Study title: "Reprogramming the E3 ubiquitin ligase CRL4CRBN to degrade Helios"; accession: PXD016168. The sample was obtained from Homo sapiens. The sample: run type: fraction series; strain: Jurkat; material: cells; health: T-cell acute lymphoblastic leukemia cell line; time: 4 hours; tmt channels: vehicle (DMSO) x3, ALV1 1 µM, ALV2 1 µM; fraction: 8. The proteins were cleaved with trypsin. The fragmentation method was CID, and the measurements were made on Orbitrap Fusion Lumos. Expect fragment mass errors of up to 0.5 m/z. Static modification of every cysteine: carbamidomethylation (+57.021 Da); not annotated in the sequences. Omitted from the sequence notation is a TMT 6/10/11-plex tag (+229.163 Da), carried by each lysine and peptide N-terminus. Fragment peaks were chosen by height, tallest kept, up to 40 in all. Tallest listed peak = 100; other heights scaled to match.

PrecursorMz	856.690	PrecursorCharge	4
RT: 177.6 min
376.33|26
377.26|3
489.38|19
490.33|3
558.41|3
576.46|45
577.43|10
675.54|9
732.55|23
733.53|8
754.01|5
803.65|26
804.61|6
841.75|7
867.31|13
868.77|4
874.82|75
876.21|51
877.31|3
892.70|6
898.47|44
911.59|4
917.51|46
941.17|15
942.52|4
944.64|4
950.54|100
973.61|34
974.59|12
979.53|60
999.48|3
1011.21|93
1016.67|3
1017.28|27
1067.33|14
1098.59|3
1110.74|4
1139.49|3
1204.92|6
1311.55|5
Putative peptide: CHGWVLGEHGDSSVPVWSGMNVAGVSLK (0.90)
Modified residues: only the fixed ones; Elemental formula: C146[13C]8H237N39[15N]2O43S2; Calculated mass: 3422.7269 Da; Intensity explained: 73%; Cleavages seen: 10 of 27; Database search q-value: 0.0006; Protein: L-lactate dehydrogenase A chain (LDHA, P00338)
Peak labels: 376.33 y1; 377.26 y1 isotope; 489.38 y2; 490.33 y2 isotope; 558.41 y3-H2O; 576.46 y3; 577.43 y3 isotope; 675.54 y4; 732.55 y5; 733.53 y5 isotope; 803.65 y6; 804.61 y6 isotope; 874.82 b22 3+; 876.21 b14 2+; 898.47 b23 3+; 917.51 b24 3+; 950.54 b25 3+; 979.53 b26 3+; 1016.67 y8; 1017.28 b27 3+; 1067.33 b17 2+; 1110.74 b18 2+